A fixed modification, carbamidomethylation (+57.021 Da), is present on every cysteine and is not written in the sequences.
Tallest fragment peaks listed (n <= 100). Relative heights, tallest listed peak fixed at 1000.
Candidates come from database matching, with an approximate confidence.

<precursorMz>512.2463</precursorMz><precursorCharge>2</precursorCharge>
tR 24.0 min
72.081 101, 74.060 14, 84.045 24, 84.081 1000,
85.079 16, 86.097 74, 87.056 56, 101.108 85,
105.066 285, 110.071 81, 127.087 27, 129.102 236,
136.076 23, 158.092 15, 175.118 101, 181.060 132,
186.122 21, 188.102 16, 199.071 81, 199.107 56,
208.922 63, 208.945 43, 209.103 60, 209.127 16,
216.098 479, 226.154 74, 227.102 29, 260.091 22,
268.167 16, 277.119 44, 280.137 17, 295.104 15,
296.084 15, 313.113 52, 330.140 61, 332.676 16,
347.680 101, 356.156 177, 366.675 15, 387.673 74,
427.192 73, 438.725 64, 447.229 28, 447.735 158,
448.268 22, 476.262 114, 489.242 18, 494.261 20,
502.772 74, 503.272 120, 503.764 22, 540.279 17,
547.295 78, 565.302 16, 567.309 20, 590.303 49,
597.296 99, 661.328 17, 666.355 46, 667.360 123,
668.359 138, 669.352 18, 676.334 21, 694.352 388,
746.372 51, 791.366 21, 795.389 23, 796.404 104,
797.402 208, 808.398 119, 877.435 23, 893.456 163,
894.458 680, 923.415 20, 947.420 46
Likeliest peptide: SQNPGLAHAE
ID confidence: 0.99
PTMs: none
Chemical formula: C42H66N14O16
Calculated monoisotopic mass: 1022.4781 Da
Error: -0.1 ppm
Cleavages seen: 7 of 9
Organism: Amycolatopsis mediterranei
Measured neutral mass: 1022.478 Da
Peptide ends: one end was not made by the enzyme
Stretches of unproven order: S1-Q2, H8-A9
Assignments:
- imm(E-H2O), 84.045
- imm(L/I), 86.097
- imm(N), 87.056
- imm(H), 110.071
- a2, 188.102
- b2-NH3, 199.071
- b2, 216.098
- PGL internal, 268.167
- b3-NH3, 313.113
- b3, 330.140
- y7^2, 347.680
- y3, 356.156
- b4, 427.192
- b9^2, 438.725
- PGLAH internal, 476.262
- y5, 540.279
- PGLAHA internal, 547.295
- b6, 597.296
- y7-H2O, 676.334
- y7, 694.352
- y8-NH3, 791.366
- y8, 808.398

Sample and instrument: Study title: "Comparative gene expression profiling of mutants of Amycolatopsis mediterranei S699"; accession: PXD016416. The sample originates from Amycolatopsis mediterranei S699. Conditions of this sample: material: cells. The digesting enzyme was trypsin. The instrument in this experiment was Q Exactive.